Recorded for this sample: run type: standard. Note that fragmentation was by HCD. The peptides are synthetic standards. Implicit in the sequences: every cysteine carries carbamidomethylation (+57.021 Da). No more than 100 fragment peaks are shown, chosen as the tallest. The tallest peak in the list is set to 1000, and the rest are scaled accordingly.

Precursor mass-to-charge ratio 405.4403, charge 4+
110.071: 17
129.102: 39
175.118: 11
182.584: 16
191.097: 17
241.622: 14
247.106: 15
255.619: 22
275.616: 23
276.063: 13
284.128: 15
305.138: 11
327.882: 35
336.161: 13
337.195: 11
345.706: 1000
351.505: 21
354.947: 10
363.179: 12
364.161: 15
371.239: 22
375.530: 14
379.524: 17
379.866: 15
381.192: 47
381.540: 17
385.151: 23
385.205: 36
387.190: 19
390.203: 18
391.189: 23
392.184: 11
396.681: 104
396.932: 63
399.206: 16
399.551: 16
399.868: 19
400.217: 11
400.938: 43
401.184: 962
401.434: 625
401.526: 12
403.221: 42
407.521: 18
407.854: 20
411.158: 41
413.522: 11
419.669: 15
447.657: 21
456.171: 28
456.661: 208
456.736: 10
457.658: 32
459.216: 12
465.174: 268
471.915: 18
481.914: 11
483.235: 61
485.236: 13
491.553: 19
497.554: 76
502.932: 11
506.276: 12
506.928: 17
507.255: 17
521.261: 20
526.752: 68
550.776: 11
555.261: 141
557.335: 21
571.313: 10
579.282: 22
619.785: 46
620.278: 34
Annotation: 175.12 is y1; 371.24 is y3; 345.71 is y5^2; 403.22 is y6^2; 483.24 is y7^2; 526.75 is y8^2; 351.51 is y8^3; 555.26 is y9^2; 619.79 is y10^2; 413.52 is y10^3; 459.22 is y11^3; 497.55 is y12^3; 381.19 is b3; 191.10 is b3^2; 255.62 is b4^2; 284.13 is b5^2; 465.17 is b8^2; 337.20 is y5-NH3^2; 363.18 is b3-H2O; 364.16 is b3-NH3; 182.58 is b3-NH3^2; 247.11 is b4-NH3^2; 275.62 is b5-NH3^2; 456.17 is b8-H2O^2; 456.66 is b8-NH3^2; 400.94 is precursor-H2O^4; 401.18 is precursor-NH3^4; 276.06 is CD internal; 110.07 is imm. H; 401.43 is precursor-NH3^4+i
Proposed peptide: KDHEGSCDYRPVR [very strong]
Modified residues: only the fixed ones; Formula: C66H103N23O23S; Calculated mass: 1617.7318 Da; Precursor mass error: +0.2 ppm; Share of listed intensity explained: 80%; Precursor neutral mass: 1617.732 Da